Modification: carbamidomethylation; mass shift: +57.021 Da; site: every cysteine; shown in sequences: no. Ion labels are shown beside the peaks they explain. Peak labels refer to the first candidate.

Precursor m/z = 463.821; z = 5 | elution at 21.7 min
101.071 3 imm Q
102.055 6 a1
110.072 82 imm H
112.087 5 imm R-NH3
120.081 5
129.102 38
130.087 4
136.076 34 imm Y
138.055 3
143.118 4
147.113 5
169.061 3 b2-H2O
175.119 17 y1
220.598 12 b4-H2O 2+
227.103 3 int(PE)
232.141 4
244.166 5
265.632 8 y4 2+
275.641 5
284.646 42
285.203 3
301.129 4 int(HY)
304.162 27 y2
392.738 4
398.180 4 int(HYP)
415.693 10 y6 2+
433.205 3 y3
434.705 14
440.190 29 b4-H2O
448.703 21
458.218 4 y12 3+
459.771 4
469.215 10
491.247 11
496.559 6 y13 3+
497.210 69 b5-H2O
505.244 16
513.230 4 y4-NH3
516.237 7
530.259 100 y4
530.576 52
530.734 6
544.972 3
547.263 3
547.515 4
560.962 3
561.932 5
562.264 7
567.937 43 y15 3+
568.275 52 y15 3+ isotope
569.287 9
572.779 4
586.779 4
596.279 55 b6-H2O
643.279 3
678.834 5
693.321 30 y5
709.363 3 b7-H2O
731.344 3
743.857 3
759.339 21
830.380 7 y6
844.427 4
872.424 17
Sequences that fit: {"EGDRGVITDRGGGSQHYPEER": 0.90}
Mods: none
Chemical formula: C94H147N33O36
Explained intensity: 63%
Backbone bonds with an ion: 9 of 20
Protein match: SAFB-like transcription modulator (SLTM, Q9NWH9)
Observed mass: 2314.069 Da

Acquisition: Organism of origin: Homo sapiens. The sample: strain: K562; material: nuclear fraction; extract: total protein; method: nanoLC-MS/MS Q Exactive Plus, data-dependent; fraction: unfractionated. Protein digestion was performed with trypsin. Fragmentation: HCD.